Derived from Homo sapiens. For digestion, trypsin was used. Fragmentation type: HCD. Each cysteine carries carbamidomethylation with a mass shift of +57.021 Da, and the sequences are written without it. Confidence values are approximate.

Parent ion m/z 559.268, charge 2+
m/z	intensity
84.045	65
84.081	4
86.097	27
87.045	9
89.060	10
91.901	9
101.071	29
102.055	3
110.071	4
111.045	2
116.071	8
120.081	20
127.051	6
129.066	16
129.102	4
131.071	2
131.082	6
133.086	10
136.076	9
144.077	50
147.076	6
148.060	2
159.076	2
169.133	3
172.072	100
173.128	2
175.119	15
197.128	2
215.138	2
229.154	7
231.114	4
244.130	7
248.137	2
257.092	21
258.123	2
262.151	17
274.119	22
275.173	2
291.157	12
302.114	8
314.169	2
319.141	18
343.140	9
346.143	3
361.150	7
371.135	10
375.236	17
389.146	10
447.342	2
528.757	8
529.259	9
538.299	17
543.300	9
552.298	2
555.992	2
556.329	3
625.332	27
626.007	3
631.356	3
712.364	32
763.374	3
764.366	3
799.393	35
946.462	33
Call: [Carbamyl]-QFSSSYLSR
Estimated probability: 99%
Mods: carbamylation on the N-terminus | Monoisotopic mass: 1116.5200 Da | Taxon: Homo sapiens | Neutral mass: 1116.521 Da
Assignments:
84.045 imm. Q-NH3
86.097 imm. L/I
101.071 imm. Q
120.081 imm. F
136.076 imm. Y
144.077 a1
172.072 b1
175.119 y1
262.151 y2
302.114 b2-NH3
319.141 b2
375.236 y3
389.146 b3-NH3
538.299 y4
625.332 y5
712.364 y6
799.393 y7
946.462 y8